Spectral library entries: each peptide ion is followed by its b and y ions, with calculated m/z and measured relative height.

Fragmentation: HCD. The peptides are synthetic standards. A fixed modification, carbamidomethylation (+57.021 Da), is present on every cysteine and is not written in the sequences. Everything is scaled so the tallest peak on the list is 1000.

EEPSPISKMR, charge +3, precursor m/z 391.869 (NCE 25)
175.1190 (45) y1
259.0925 (73) b2
261.1469 (10) y4++
317.6889 (32) y5++
366.2153 (1000) y6++
409.7313 (458) y7++
434.2544 (38) y3
458.2577 (864) y8++
521.2864 (223) y4
634.3705 (83) y5
731.4233 (435) y6
818.4553 (104) y7

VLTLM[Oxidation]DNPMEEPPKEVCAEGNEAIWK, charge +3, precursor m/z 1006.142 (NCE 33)
147.1128 (243) y1
213.1598 (676) b2
314.2074 (458) b3
333.1921 (1000) y2
446.2762 (210) y3
517.3133 (232) y4
646.3559 (85) y5
803.3968 (77) b7
817.4203 (122) y7
864.4247 (492) y15++
920.4470 (220) b16++
946.4629 (125) y8
1000.4623 (92) b17++
1017.5000 (205) y9
1107.5139 (92) y19++
1177.5306 (189) y10
1276.5990 (102) y11
1405.6416 (92) y12
1630.7894 (118) y14
1727.8422 (240) y15

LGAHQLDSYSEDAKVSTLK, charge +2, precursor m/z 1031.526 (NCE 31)
260.1969 (138) y2
379.2088 (653) b4
448.2766 (1000) y4
507.2674 (927) b5
547.3450 (202) y5
620.3515 (508) b6
735.3784 (563) b7
746.4771 (414) y7
807.8915 (250) b15++
910.9549 (279) y16++
958.4734 (192) b18++
985.4738 (163) b9
1077.5786 (444) y10
1327.6740 (437) y12
1442.7009 (185) y13
1555.7850 (222) y14